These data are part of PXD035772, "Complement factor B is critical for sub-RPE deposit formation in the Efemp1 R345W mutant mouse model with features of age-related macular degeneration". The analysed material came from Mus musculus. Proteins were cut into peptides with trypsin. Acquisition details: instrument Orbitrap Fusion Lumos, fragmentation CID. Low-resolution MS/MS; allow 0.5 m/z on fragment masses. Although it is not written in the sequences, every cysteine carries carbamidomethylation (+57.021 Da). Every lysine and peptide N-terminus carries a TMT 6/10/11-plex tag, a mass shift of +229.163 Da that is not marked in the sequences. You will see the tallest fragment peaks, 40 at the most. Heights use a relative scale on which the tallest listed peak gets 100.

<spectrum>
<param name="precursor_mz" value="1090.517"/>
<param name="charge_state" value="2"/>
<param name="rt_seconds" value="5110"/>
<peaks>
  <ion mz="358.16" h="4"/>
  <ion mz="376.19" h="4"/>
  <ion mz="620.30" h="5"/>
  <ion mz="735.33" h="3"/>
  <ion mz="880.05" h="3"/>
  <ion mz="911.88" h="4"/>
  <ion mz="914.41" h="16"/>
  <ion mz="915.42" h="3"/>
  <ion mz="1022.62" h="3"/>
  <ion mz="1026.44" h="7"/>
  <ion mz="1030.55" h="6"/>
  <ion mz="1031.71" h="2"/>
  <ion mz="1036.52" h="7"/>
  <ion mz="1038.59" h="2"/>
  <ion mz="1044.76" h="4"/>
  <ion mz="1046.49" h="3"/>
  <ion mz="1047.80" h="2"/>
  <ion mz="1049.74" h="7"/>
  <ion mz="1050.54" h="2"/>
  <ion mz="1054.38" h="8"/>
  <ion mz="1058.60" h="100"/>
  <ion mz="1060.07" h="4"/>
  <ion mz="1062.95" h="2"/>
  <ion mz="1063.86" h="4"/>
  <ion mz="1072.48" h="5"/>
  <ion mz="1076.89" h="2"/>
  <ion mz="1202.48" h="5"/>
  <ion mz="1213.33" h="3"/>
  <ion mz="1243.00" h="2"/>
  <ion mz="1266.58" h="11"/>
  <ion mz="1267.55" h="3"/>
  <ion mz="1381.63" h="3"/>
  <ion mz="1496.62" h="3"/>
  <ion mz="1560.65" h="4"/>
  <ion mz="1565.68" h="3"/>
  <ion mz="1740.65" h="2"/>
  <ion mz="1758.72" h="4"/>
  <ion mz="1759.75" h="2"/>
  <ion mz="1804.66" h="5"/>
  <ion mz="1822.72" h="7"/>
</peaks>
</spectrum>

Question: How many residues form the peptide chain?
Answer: Length: 15 residues.

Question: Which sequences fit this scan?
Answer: {"QPCPSDGDM(+15.99)VIDEDK": 0.99}

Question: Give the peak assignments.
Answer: 376.19 -> y1 | 620.30 -> y3 | 735.33 -> y4 | 1266.58 -> y9 | 1381.63 -> y10 | 1565.68 -> y12 | 1822.72 -> y14 | 911.88 -> y14++ | 358.16 -> b1 | 914.41 -> b6 | 1560.65 -> b12 | 915.42 -> b6 M+1 | 1267.55 -> y9 M+1

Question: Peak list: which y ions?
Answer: y1, y3, y4, y9, y10, y12 and y14.

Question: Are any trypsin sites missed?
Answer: It has none.

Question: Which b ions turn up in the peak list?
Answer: b1, b6 and b12.